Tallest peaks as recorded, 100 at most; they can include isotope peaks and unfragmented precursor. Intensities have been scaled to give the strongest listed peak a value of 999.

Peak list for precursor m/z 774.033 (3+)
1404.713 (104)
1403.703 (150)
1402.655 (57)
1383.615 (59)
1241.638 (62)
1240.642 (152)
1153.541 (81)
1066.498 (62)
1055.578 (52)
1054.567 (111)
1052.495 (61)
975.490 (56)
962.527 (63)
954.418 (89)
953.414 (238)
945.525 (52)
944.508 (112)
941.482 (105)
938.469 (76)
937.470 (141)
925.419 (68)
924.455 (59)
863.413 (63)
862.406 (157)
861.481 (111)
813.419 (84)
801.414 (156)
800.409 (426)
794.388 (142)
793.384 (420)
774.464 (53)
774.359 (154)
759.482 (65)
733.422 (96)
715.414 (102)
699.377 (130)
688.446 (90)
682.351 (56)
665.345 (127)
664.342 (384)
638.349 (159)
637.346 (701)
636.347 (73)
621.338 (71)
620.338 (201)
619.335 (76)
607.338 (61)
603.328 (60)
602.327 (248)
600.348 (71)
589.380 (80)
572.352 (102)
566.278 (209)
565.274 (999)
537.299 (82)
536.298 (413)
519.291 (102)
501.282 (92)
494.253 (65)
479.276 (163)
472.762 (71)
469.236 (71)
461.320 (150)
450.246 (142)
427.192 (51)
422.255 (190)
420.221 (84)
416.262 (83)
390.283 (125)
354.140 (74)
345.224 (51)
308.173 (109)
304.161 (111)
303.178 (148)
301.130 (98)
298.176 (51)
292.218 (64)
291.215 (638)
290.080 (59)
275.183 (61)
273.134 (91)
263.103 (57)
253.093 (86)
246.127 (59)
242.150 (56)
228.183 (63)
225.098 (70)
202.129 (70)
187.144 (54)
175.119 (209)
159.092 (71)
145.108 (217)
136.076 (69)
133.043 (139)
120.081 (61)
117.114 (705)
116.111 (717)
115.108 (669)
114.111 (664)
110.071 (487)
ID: (+144.10)-GTFDVEC(+57.02)LTTDHYTGGMK(+144.10)
Estimated probability: 99%
Not ruled out: -
Elemental formula: C94[13C]6H154N24[15N]2O33S2
Calculated mass: 2319.0755 Da
Share of listed intensity explained: 70%
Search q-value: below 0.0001
Protein: Ceruloplasmin (Cp, Q61147)
Organism: Mus musculus
Order not fixed by the main ion series: none
Annotated peaks:
mz,ion
291.215,y1
422.255,y2
479.276,y3
536.298,y4
637.346,y5
800.409,y6
937.470,y7
469.236,y7++
1052.495,y8
1153.541,y9
202.129,b1
303.178,b2
450.246,b3
565.274,b4
664.342,b5
793.384,b6
953.414,b7
1066.498,b8
1383.615,b11
619.335,y5-H2O
275.183,a2
636.347,a5
925.419,a7
225.098,DH-CO internal
253.093,DH internal
263.103,FD internal
273.134,HY-CO internal
290.080,EC(+57.02) internal
301.130,HY internal
354.140,TDH internal
110.071,imm H
120.081,imm F
133.043,imm C(cam)
136.076,imm Y
145.108,tag ion
114.111,reporter
115.108,reporter
116.111,reporter
117.114,reporter
292.218,y1 M+1
537.299,y4 M+1
566.278,b4 M+1
638.349,y5 M+1
665.345,b5 M+1
794.388,b6 M+1
801.414,y6 M+1
938.469,y7 M+1
954.418,b7 M+1

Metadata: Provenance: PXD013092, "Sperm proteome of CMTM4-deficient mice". The sample is from Mus musculus. Experimental condition: material: sperm; itraq mix: Cmtm4 knockout and wild type. The proteins underwent trypsin digestion. The spectra were recorded on Q Exactive.